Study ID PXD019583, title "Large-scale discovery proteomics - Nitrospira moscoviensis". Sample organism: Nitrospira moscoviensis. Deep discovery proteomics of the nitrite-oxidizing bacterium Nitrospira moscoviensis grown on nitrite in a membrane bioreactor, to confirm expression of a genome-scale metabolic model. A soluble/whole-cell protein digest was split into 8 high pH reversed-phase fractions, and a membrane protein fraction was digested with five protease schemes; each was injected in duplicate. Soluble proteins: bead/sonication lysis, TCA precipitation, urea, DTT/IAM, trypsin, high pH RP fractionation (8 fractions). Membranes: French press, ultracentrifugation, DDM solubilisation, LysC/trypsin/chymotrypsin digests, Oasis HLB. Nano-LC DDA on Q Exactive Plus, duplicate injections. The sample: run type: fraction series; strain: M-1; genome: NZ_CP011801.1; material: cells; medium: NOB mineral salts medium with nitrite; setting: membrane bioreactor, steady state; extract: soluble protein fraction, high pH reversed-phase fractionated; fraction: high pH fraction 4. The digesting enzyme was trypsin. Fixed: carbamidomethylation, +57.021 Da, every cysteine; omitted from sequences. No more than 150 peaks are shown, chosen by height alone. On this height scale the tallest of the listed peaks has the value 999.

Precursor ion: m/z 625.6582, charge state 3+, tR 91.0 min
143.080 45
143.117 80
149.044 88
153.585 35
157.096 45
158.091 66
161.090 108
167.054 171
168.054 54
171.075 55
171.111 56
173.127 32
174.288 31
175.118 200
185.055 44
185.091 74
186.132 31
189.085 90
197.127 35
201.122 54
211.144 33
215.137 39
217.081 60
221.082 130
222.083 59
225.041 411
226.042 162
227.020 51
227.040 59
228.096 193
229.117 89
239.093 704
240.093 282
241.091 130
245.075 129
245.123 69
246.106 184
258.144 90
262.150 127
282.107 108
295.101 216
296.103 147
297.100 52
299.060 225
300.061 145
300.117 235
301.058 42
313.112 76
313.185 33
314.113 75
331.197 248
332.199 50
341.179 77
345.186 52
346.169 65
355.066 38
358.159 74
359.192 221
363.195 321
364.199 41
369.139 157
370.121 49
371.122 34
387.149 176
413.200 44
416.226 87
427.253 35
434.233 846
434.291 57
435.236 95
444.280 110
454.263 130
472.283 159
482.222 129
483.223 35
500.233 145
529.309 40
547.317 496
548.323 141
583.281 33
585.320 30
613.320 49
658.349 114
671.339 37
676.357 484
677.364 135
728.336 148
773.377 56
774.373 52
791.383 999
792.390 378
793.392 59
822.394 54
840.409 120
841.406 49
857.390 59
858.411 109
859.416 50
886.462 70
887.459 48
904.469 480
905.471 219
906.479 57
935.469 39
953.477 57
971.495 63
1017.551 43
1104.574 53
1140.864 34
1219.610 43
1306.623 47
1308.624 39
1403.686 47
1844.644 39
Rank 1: TSGILPSDSLIDEIATSR
ID confidence: confident
Not ruled out: nothing close
Modified residues: none; Elemental formula: C79H135N21O31; Calculated monoisotopic mass: 1873.9633 Da; Mass error: -5.6 ppm; Share of listed intensity explained: 65%; Backbone bonds with an ion: 16 of 17; Protein's organism: Nitrospira moscoviensis; Order not shown by the fragments: T1-S2
Fragment ions: 791.383 [y7], 434.233 [y4], 547.317 [y5], 676.357 [y6], 904.469 [y8], 792.390 [y7 M+1], 363.195 [y3], 331.197 [a4], 300.117 [internal-PSD], 359.192 [b4], 905.471 [y8 M+1], 175.118 [y1], 228.096 [b3-H2O], 246.106 [b3], 387.149 [internal-PSDS], 500.233 [internal-PSDSL], 548.323 [y5 M+1], 677.364 [y6 M+1], 454.263 [b5-H2O], 245.075 [internal-DE], 262.150 [y2], 840.409 [b9-H2O], 658.349 [y6-H2O], 858.411 [b9], 282.107 [internal-PSD-H2O], 161.090 [a2], 435.236 [y4 M+1], 258.144 [internal-SGI], 189.085 [b2], 229.117 [internal-ID], 416.226 [y4-H2O], 143.117 [internal-GI-CO], 341.179 [b4-H2O], 358.159 [internal-IDE], 185.091 [internal-PS], 886.462 [y8-H2O], 245.123 [y2-NH3], 158.091 [y1-NH3], 346.169 [y3-NH3], 971.495 [b10], 217.081 [internal-DE-CO], 793.392 [y7 M+2], 953.477 [b10-H2O], 906.479 [y8 M+2], 773.377 [y7-H2O], 171.111 [internal-GI], 171.075 [b2-H2O], 201.122 [internal-SL], 1104.574 [y10], 345.186 [y3-H2O], 332.199 [a4 M+1], 859.416 [b9 M+1], 841.406 [b9-H2O M+1], 887.459 [y8-H2O M+1], 1306.623 [y12], 1403.686 [y13], 157.096 [internal-PS-CO], 413.200 [internal-LPSD], 1017.551 [y9], 1219.610 [y11], 364.199 [y3 M+1], 529.309 [y5-H2O], 211.144 [internal-LP], 173.127 [internal-SL-CO]